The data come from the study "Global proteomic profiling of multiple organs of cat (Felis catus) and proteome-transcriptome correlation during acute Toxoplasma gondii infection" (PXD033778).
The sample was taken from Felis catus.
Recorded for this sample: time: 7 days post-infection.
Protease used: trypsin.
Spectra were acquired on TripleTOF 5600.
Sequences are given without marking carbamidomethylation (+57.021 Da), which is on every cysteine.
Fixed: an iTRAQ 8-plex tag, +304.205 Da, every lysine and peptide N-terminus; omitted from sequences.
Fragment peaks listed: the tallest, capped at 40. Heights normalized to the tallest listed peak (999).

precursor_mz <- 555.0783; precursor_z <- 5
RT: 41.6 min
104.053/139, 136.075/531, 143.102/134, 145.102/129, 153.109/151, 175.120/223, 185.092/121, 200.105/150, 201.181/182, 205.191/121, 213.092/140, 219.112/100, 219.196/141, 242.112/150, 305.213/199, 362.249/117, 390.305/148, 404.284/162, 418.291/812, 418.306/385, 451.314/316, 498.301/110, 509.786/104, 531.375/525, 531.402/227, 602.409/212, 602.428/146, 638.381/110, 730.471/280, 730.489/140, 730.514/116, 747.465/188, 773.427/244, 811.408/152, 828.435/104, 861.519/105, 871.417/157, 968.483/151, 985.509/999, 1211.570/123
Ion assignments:
m/z 175.120: y1
m/z 773.427: y6
m/z 985.509: y8
m/z 418.291: b1
m/z 531.375: b2
m/z 602.409: b3
m/z 730.471: b4
m/z 861.519: b5
m/z 871.417: y7-NH3
m/z 968.483: y8-NH3
m/z 1211.570: y10-NH3
m/z 390.305: a1
m/z 104.053: M immonium
m/z 136.075: Y immonium
m/z 305.213: intact tag
Suggested sequence: ILAQMTGTEYMQDPDEEALRR 90%
Precursor mass error: -0.8 ppm; Explained intensity: 55%; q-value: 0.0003; Protein match: LIM domain binding 3 (LDB3, A0ABI7WLY9); Protein positions: 350-370; Measured neutral mass: 2770.355 Da; Order not shown by the fragments: T6-D13, P14-D15, E16-R20